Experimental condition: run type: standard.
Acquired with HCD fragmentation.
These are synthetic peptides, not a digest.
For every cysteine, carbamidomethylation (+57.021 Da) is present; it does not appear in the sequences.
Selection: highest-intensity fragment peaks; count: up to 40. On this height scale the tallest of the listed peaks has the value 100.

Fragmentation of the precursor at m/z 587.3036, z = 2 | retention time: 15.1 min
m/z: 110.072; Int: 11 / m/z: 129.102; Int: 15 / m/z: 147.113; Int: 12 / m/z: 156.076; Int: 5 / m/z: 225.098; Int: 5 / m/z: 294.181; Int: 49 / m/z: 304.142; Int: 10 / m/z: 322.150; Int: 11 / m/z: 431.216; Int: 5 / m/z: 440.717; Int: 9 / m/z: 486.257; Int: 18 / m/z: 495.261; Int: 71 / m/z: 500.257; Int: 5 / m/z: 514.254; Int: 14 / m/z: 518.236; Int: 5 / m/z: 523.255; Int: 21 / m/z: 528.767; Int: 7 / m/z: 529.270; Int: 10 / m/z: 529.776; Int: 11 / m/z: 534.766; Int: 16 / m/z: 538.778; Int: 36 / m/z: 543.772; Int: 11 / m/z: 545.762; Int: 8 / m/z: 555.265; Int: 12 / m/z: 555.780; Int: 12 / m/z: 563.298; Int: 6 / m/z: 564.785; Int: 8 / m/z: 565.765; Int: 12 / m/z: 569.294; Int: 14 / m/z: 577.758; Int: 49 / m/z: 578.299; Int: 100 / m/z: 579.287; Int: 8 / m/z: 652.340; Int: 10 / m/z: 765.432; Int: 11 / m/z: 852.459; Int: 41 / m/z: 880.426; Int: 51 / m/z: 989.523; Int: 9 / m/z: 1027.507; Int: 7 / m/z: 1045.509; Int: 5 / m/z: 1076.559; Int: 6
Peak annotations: 147.113 -> y1 | 294.181 -> y2 | 652.340 -> y5 | 765.432 -> y6 | 852.459 -> y7 | 989.523 -> y8 | 495.261 -> y8++ | 1076.559 -> y9 | 538.778 -> y9++ | 322.150 -> b3 | 880.426 -> b8 | 440.717 -> b8++ | 1027.507 -> b9 | 514.254 -> b9++ | 129.102 -> y1-H2O | 486.257 -> y8-H2O++ | 529.776 -> y9-H2O++ | 304.142 -> b3-H2O | 578.299 -> p-H2O++ | 225.098 -> SH internal | 110.072 -> immonium H
Proposed sequence: PSHSLSRDFK, probability 99%
Mods: none
Calculated monoisotopic mass: 1172.5938 Da
Intensity explained: 70%
Measured neutral mass: 1172.593 Da
Stretches of unproven order: S6-D8